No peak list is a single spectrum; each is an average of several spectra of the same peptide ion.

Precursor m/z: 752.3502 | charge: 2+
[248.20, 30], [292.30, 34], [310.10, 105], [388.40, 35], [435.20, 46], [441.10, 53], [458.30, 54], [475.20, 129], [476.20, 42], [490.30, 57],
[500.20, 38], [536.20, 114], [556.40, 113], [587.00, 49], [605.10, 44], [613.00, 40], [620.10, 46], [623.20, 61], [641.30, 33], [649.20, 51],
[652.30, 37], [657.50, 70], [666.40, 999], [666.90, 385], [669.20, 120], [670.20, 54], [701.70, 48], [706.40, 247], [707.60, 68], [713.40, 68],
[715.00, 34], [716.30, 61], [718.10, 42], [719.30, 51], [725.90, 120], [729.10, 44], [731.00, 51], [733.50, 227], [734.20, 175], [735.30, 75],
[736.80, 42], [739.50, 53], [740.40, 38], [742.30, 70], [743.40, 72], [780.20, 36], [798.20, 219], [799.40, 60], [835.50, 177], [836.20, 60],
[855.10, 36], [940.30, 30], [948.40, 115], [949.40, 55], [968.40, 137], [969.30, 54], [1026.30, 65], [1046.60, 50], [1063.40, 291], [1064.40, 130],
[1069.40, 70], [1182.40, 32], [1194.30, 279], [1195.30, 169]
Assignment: TAHMDLEGLTMER
How sure: 0.99
Could also be: none in contention
Monoisotopic mass: 1502.6857 Da; Intensity explained: 59%; From protein: Argininosuccinate synthase (arg12, O94354); Location: 291-303; Taxon: Schizosaccharomyces pombe; Order not shown by the fragments: T1-A2, M11-R13
Assigned peaks:
[248.20, 30] unknown, [292.30, 34] unknown, [310.10, 105] b_3, [388.40, 35] unknown, [435.20, 46] y_3, [441.10, 53] b_4, [458.30, 54] unknown, [475.20, 129] y_8++, [476.20, 42] unknown, [490.30, 57] unknown,
[500.20, 38] unknown, [536.20, 114] y_4, [556.40, 113] unknown, [587.00, 49] unknown, [605.10, 44] unknown, [613.00, 40] unknown, [620.10, 46] unknown, [623.20, 61] unknown, [641.30, 33] unknown, [649.20, 51] y_5,
[652.30, 37] unknown, [657.50, 70] unknown, [666.40, 999] y_11++, [666.90, 385] unknown, [669.20, 120] b_6, [670.20, 54] b_6 13C, [701.70, 48] unknown, [706.40, 247] y_6, [707.60, 68] y_6 13C, [713.40, 68] unknown,
[715.00, 34] unknown, [716.30, 61] unknown, [718.10, 42] unknown, [719.30, 51] unknown, [725.90, 120] unknown, [729.10, 44] unknown, [731.00, 51] unknown, [733.50, 227] unknown, [734.20, 175] unknown, [735.30, 75] unknown,
[736.80, 42] unknown, [739.50, 53] unknown, [740.40, 38] unknown, [742.30, 70] unknown, [743.40, 72] p-H2O++, [780.20, 36] b_7-H2O, [798.20, 219] b_7, [799.40, 60] unknown, [835.50, 177] y_7, [836.20, 60] unknown,
[855.10, 36] unknown, [940.30, 30] unknown, [948.40, 115] y_8, [949.40, 55] y_8 13C, [968.40, 137] b_9, [969.30, 54] b_9 13C, [1026.30, 65] unknown, [1046.60, 50] unknown, [1063.40, 291] y_9, [1064.40, 130] y_9 13C,
[1069.40, 70] b_10, [1182.40, 32] b_11-H2O, [1194.30, 279] y_10, [1195.30, 169] y_10 13C

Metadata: The sample under study is from Schizosaccharomyces pombe. The data were collected using CID fragmentation. The fragment scans are low resolution (about ±0.5 m/z).